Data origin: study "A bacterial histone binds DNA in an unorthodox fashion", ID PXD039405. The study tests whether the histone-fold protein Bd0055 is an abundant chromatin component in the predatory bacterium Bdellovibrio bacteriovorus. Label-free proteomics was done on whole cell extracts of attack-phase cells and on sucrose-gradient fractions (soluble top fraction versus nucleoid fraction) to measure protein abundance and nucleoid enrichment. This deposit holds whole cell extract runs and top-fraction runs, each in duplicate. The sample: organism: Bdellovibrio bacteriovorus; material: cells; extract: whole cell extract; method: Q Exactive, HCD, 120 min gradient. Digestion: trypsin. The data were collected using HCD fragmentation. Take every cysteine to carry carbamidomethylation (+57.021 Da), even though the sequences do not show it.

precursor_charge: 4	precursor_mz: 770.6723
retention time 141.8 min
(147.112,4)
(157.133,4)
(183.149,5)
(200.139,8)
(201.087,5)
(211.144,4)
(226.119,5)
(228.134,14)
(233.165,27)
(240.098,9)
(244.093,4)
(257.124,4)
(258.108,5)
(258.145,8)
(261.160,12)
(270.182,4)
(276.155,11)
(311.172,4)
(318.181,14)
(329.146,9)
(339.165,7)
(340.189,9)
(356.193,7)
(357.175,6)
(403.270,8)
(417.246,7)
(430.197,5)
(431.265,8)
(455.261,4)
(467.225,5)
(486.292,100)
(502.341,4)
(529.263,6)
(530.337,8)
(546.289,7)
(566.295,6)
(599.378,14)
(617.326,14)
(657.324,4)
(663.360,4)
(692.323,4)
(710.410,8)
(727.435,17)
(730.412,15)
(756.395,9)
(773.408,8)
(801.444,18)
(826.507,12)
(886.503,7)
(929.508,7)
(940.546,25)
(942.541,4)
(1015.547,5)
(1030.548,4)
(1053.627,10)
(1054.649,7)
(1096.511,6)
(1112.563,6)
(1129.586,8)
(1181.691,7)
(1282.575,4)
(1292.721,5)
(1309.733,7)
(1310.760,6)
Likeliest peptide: FIGLVENLENLTAEQVQQLNVQIPIEK
Assignment confidence: 99%
Chemical formula: C138H227N35O44; Calculated mass: 3078.6601 Da; Observed mass: 3078.660 Da
Labelled peaks:
mz,ion
147.112,y1 +K
276.155,y2 +E
486.292,y4 +PI
599.378,y5 +I
727.435,y6 +Q
826.507,y7 +V
940.546,y8 +N
1053.627,y9 +L
1181.691,y10 +Q
1309.733,y11 +Q
261.160,b2 +FI
318.181,b3 +G
431.265,b4 +L
530.337,b5 +V
886.503,b8 +ENL
1015.547,b9 +E
1129.586,b10 +N
258.145,y2-H2O
710.410,y6-NH3
1292.721,y11-NH3
756.395,b7-NH3
1112.563,b10-NH3
233.165,a2
403.270,a4
502.341,a5
183.149,int(IP-CO)
200.139,int(NL-CO)
201.087,int(AE)
211.144,int(IP)
228.134,int(NL)
240.098,int(EQ-H2O)
244.093,int(EN)
257.124,int(QQ)
258.108,int(EQ)
270.182,int(GLV)
329.146,int(AEQ)
339.165,int(ENL-H2O)
340.189,int(PIE)
356.193,int(QVQ)
357.175,int(ENL)
455.261,int(QLNV)
Probable second peptide in the scan: AIYFHSTFEADTQAIAELER (3+), giving y3 417.246, y4 546.289, y5 617.326, y6 730.412, y7 801.444, y8 929.508, y9 1030.548, b9 1096.511, b11 1282.575